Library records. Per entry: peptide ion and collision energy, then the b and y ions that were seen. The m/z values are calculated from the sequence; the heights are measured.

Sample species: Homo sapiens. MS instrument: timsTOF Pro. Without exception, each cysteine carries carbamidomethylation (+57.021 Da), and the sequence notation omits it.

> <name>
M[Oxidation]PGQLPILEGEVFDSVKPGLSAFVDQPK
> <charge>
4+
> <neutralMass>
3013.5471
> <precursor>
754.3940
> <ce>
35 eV
"peak_mz","height (%)","assignment"
"543.260","30","b5"
"586.320","33","y5"
"640.312","28","b6"
"643.859","100","y12++"
"693.393","51","y13++"
"733.388","20","y6"
"753.396","40","b7"
"794.422","56","y15++"
"804.425","21","y7"
"866.480","31","b8"
"867.957","26","y16++"
"891.457","29","y8"
"982.012","34","y18++"
"995.523","17","b9"
"1006.014","9","b19++"
"1010.523","20","y19++"
"1061.563","17","y10"
"1062.556","17","b20++"
"1158.615","32","y11"
"1286.710","12","y12"

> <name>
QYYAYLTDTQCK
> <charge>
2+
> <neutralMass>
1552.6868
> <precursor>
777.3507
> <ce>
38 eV
"peak_mz","height (%)","assignment"
"307.143","39","y2"
"455.193","25","b3"
"526.230","48","b4"
"536.250","61","y4"
"651.277","61","y5"
"689.293","46","b5"
"752.324","99","y6"
"865.408","90","y7"
"1028.472","74","y8"
"1099.509","56","y9"
"1262.572","100","y10"
"1425.635","30","y11"

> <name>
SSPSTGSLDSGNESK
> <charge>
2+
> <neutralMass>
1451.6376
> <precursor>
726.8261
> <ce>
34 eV
"peak_mz","height (%)","assignment"
"363.187","100","y3"
"517.225","79","b6"
"534.252","80","y5"
"604.257","54","b7"
"621.284","49","y6"
"717.341","70","b8"
"736.311","48","y7"
"849.395","62","y8"
"936.427","26","y9"
"993.448","55","y10"
"1094.496","47","y11"
"1181.528","34","y12"
"1278.581","39","y13"

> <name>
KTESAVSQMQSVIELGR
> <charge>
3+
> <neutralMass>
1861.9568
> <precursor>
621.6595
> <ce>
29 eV
"peak_mz","height (%)","assignment"
"294.179","71","y5++"
"345.224","46","y3"
"474.267","37","y4"
"481.734","86","b9++"
"516.779","74","y9++"
"517.262","65","b5"
"587.351","86","y5"
"589.280","38","b11++"
"616.330","51","b6"
"686.420","44","y6"
"695.356","39","b13++"
"703.362","63","b7"
"773.452","100","y7"
"816.419","58","b15++"
"831.421","84","b8"
"901.510","31","y8"
"962.461","52","b9"
"1032.551","56","y9"
"1276.620","71","b12"

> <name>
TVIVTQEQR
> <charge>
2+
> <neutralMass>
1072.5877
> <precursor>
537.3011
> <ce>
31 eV
"peak_mz","height (%)","assignment"
"314.207","39","b3"
"432.220","21","y3"
"560.279","41","y4"
"661.326","40","y5"
"760.395","100","y6"
"873.479","90","y7"

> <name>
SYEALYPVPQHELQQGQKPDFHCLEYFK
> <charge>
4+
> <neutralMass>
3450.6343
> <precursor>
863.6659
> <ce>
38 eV
"peak_mz","height (%)","assignment"
"380.145","100","b3"
"451.182","58","b4"
"457.245","59","y3"
"564.266","62","b5"
"678.308","36","y10++"
"699.371","15","y5"
"727.330","88","b6"
"859.402","59","y6"
"996.461","90","y7"
"1019.496","92","y16++"
"1020.504","53","b9"
"1143.529","58","y8"
"1152.547","72","y18++"
"1265.103","63","y20++"
"1483.704","30","y11"